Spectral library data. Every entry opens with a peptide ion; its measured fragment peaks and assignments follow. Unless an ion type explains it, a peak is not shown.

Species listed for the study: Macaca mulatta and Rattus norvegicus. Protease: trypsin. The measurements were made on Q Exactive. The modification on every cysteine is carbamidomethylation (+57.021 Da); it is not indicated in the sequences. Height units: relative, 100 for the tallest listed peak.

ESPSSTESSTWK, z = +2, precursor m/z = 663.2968
129.10 65 y1-H2O
130.09 24 y1-NH3
147.11 62 y1
157.10 32 int SP-CO
185.09 36 int SP
189.09 22 a2
555.26 36 y10(2+)
608.31 21 y5
737.34 29 y6
925.42 100 y8
1012.45 91 y9
1109.51 32 y10
Confidence: confident

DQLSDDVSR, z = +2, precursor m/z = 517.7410
72.08 41 Imm-V
84.04 26 Imm-Q-NH3
86.10 55 Imm-L/I
88.04 11 a1
101.07 19 Imm-Q
175.12 25 y1
183.11 7 int LS-H2O
201.12 10 int LS
226.08 8 b2-H2O
227.07 23 b2-NH3
244.09 96 b2
245.12 7 y2-NH3
262.15 11 y2
361.22 21 y3
476.24 31 y4
591.27 32 y5
678.30 100 y6
791.39 80 y7
Confidence: confident

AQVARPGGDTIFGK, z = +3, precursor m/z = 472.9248
101.07 23 Imm-Q
120.08 74 Imm-F
129.10 91 y1-H2O
130.09 35 y1-NH3
147.11 58 y1
183.08 59 b2-NH3
186.12 22 y2-H2O
187.11 100 y2-NH3
200.10 88 b2
204.13 78 y2
327.21 16 int VAR
351.20 62 y3
559.80 46 y11(2+)
565.33 23 y5
609.33 87 y12(2+)
664.85 24 y13-NH3(2+)
891.46 18 y9
Confidence: confident

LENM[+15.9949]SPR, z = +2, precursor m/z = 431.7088
70.07 18 Imm-P
84.04 9 Imm-E-H2O
86.10 100 Imm-L/I
87.06 5 Imm-N
102.06 11 Imm-E
175.12 29 y1
215.14 44 a2
243.13 16 b2
255.14 3 y2-NH3
272.17 10 y2
357.18 4 b3
359.20 12 y3
506.24 4 y4
556.28 33 y5-CH4SO
620.28 28 y5
685.33 10 y6-CH4SO
749.32 12 y6
Confidence: confident